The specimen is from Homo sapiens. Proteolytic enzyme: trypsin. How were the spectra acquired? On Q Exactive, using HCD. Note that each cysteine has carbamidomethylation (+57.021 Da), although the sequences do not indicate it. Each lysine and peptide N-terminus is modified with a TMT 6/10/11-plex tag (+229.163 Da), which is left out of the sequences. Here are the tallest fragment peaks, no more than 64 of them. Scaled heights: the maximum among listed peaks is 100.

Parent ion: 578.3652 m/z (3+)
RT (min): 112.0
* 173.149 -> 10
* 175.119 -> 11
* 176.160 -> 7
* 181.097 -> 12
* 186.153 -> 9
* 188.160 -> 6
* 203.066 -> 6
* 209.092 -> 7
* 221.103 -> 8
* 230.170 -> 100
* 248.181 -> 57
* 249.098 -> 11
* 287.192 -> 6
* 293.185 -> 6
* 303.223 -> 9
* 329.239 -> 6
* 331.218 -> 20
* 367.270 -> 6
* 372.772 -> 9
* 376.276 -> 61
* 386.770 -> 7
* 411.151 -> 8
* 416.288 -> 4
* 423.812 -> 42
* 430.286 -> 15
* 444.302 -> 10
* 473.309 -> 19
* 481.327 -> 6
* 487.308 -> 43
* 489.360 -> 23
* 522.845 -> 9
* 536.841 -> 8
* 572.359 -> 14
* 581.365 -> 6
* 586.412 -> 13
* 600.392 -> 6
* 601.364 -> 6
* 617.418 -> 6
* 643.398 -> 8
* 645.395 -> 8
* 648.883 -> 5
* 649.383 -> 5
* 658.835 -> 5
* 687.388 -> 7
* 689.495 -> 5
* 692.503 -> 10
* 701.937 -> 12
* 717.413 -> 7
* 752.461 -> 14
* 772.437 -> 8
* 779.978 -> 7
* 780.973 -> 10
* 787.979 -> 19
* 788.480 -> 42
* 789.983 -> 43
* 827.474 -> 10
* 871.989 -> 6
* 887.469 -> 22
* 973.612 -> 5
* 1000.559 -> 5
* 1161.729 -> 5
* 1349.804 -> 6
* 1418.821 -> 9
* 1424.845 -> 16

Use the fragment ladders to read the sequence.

The precursor appears at m/z 578.3652 with charge 3+; its neutral mass is 1732.074 Da.

b ions: N-terminus first, starting mass one proton (1.007):
b1 331.218: +330.211 = T with the terminal +229.16
b2 444.302: +113.084 = L/I
b3 572.359: +128.057 = Q
b4 643.398: +71.039 = A
b5 772.437: +129.039 = E
b6 887.469: +115.032 = D
b7 1000.559: +113.090 = L/I
From the end of the b ladder to the whole peptide (MH+, less water): 714.51 = possibly K(+229.16) + K(+229.16)

Together the steps give TLQAEDL[714.51 Da], with each open stretch written as its mass. Each L may be isoleucine.

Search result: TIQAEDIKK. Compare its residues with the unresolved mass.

Gap 714.51 -> K(tmt)K(tmt) (714.516)
Total: 1732.070 Da calculated, 1732.074 Da from the precursor.

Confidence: high
Marked peaks: cleaved tag at 230.170 | a1 at 303.223 | b1 at 331.218 | y2²⁺ at 367.270 | y1 at 376.276 | y3²⁺ at 423.812 | b2 at 444.302 | y4²⁺ at 481.327 | y5-H2O²⁺ at 536.841 | b3 at 572.359 | y6²⁺ at 581.365 | b4 at 643.398 | y7²⁺ at 645.395 | y8²⁺ at 701.937 | b5 at 772.437 | b6 at 887.469 | b7 at 1000.559 | y6 at 1161.729